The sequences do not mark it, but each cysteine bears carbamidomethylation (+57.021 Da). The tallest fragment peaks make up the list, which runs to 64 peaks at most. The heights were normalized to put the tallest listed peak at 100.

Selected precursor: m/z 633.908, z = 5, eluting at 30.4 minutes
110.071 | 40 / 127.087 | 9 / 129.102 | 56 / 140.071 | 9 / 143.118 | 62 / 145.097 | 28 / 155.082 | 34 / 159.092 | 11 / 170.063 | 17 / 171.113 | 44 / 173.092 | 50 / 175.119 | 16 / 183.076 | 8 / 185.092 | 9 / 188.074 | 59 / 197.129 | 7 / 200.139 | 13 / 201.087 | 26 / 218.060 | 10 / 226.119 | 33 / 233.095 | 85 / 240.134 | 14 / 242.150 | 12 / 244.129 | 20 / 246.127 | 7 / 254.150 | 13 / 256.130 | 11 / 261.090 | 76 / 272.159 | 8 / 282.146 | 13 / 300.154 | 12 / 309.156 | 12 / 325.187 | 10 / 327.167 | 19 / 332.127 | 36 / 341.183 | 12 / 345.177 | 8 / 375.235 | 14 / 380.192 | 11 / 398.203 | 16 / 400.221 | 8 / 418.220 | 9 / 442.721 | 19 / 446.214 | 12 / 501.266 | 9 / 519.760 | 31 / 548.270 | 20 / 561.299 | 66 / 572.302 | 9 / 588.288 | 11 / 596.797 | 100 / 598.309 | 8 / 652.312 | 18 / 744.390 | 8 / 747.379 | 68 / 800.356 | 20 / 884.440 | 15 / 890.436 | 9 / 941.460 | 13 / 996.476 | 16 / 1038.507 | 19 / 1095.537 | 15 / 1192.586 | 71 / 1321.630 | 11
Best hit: MEAVATATAAKEPDKGCIEPGPGHWGELSR, probable, 90%
Formula: C135H213N39O45S2
Monoisotopic mass: 3164.5019 Da
Matched intensity: 79%
Explained peaks:
110.071  imm H
127.087  internal PG-CO
143.118  internal AV-CO
145.097  internal AT-CO
155.082  internal PG
159.092  imm W
171.113  internal AV
173.092  internal AT
175.119  y1
183.076  internal EA-H2O
200.139  internal AK
201.087  internal EA
218.060  internal GC
233.095  a2
242.150  internal AVA
244.129  y4-NH3++
254.150  internal VAT-H2O
261.090  b2
272.159  internal VAT
282.146  internal EAV-H2O
300.154  internal EAV
309.156  internal PGPG
332.127  b3
341.183  internal PDK
345.177  internal ATAT
375.235  y3
398.203  y11+++
400.221  internal AAKE
442.721  y7++
446.214  internal PGPGH
519.760  y9++
548.270  y10++
561.299  y5
588.288  y11-NH3++
596.797  y11++
652.312  y12-H2O++
747.379  y6
884.440  y7
890.436  y16++
941.460  y8
996.476  y18++
1038.507  y9
1095.537  y10
1192.586  y11
1321.630  y12

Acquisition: Conditions of this sample: run type: standard. Precursor fragmentation: HCD. Sample: chemically synthesised peptides.